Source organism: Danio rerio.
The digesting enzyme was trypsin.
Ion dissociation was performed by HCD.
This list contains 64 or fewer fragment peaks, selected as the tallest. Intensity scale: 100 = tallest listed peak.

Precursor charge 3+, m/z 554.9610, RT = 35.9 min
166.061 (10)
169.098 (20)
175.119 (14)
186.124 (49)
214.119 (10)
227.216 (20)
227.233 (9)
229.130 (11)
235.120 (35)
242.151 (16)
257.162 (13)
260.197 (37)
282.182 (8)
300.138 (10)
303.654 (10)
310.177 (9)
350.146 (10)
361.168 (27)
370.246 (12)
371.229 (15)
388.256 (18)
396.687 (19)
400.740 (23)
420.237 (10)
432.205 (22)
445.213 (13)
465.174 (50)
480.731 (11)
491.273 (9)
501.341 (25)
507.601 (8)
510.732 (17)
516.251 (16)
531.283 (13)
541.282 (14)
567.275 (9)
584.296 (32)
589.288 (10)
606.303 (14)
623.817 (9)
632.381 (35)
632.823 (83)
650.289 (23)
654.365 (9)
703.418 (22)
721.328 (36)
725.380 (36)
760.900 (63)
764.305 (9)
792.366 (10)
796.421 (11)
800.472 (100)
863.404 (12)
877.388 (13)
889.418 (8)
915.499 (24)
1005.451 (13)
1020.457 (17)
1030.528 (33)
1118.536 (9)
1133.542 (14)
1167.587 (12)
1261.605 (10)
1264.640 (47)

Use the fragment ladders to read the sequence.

The neutral mass is 1661.861 Da for the 3+ precursor at m/z 554.9610.

In the y series, reading runs from the C-terminus and begins at water plus a proton (19.018):
y2 260.197: +241.179 = possibly K + L/I
y3 388.256: +128.059 = Q
y4 501.341: +113.085 = L/I
y5 632.381: +131.040 = M
y6 703.418: +71.037 = A
y7 800.472: +97.054 = P
y8 915.499: +115.027 = D
y9 1030.528: +115.029 = D
y10 1167.587: +137.059 = H
y11 1264.640: +97.053 = P
From the last y ion to the whole peptide (MH+): 398.23 = an unassigned stretch

Stepping through the b ions from the N-terminus, beginning from a proton (1.007):
b(n) 214.119: +213.112 = possibly G + R, or N + V
b(n) 863.404: +649.285 = an unassigned stretch

The complement of y 1264.640 lies 185.12 from b 214.119: possibly G + K

These steps get as far as (213.112 Da)(185.12 Da)PHDDPAMLQ(241.179 Da), leaving the gaps open. I and L are not distinguished.

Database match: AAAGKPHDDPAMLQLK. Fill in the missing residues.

AAA weighs 213.111, for the gap of 213.112.
GK weighs 185.116, for the gap of 185.12.
LK weighs 241.179, for the gap of 241.179.
The whole peptide comes to 1661.856 Da, against 1661.861 measured.

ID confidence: high
Fragment annotation: 169.098 [int(PA)] | 186.124 [a(3)] | 214.119 [b(3)] | 235.120 [int(PH)] | 242.151 [int(LQ)] | 257.162 [int(AGK)] | 260.197 [y(2)] | 300.138 [int(PAM)] | 350.146 [int(PHD)] | 370.246 [y(3)-H2O] | 371.229 [y(3)-NH3] | 388.256 [y(3)] | 400.740 [y(7)^2] | 420.237 [int(GKPH)] | 432.205 [b(9)^2] | 465.174 [int(PHDD)] | 480.731 [b(10)^2] | 501.341 [y(4)] | 507.601 [y(14)^3] | 516.251 [b(11)^2] | 531.283 [y(15)^3] | 541.282 [int(PAMLQ)] | 584.296 [y(10)^2] | 623.817 [y(11)-H2O^2] | 632.381 [y(5)] | 632.823 [y(11)^2] | 654.365 [int(PAMLQL)] | 703.418 [y(6)] | 725.380 [y(13)^2] | 760.900 [y(14)^2] | 796.421 [y(15)^2] | 800.472 [y(7)] | 863.404 [b(9)] | 915.499 [y(8)] | 1030.528 [y(9)] | 1167.587 [y(10)] | 1264.640 [y(11)]